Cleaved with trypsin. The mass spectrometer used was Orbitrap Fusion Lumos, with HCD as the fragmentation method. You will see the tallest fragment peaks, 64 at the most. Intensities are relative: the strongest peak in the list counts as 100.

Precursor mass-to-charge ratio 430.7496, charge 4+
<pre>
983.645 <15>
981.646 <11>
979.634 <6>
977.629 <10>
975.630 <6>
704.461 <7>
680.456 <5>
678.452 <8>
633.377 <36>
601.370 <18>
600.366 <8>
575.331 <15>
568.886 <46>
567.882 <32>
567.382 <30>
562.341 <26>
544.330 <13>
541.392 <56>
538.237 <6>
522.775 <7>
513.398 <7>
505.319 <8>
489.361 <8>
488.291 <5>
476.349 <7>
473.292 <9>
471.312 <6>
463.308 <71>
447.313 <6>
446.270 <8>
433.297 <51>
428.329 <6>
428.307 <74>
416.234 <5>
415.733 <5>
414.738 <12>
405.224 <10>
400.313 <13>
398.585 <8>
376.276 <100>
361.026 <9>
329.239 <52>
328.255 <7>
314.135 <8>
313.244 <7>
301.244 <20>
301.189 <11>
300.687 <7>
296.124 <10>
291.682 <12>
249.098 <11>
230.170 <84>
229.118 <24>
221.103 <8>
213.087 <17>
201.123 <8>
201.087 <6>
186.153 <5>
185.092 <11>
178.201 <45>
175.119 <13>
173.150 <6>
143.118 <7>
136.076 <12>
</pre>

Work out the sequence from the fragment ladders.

Neutral precursor mass: 1718.969 Da, from m/z 430.7496 at charge 4+.

The y series is read from the C-terminus and starts from water plus a proton (19.018):
y1 376.276: +357.258 = K(+229.16)
y2 463.308: +87.032 = S
y3 600.366: +137.058 = H
Remaining mass between the last y ion and MH+: 1119.61 = unidentified residues

b series read N-terminus first; origin at a proton (1.007):
b1 329.239: +328.232 = V with the terminal +229.16
b2 428.307: +99.068 = V
b3 541.392: +113.085 = L/I
b4 678.452: +137.060 = H

Between the cleavages of b 678.452 and y 600.366, by the precursor mass: 442.17 = unidentified residues

Putting the steps together: [TMT6plex]-VVLH[442.17]HSK[TMT6plex]. This is not a full sequence. Any L could be I.

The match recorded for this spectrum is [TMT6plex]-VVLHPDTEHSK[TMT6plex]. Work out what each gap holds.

442.17 Da is PDTE, whose residues add up to 442.170.
Calculated mass 1718.972 Da; observed 1718.969 Da.

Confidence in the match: 0.99
Peak labels:
* 376.276 = y1
* 463.308 = y2
* 600.366 = y3
* 300.687 = y3^2+
* 415.733 = y5^2+
* 329.239 = b1
* 428.307 = b2
* 541.392 = b3
* 678.452 = b4
* 291.682 = y3-18^2+
* 301.244 = a1
* 400.313 = a2
* 513.398 = a3
* 296.124 = PDT-18 internal
* 314.135 = PDT internal
* 230.170 = intact tag
* 416.234 = y5^2+ M+1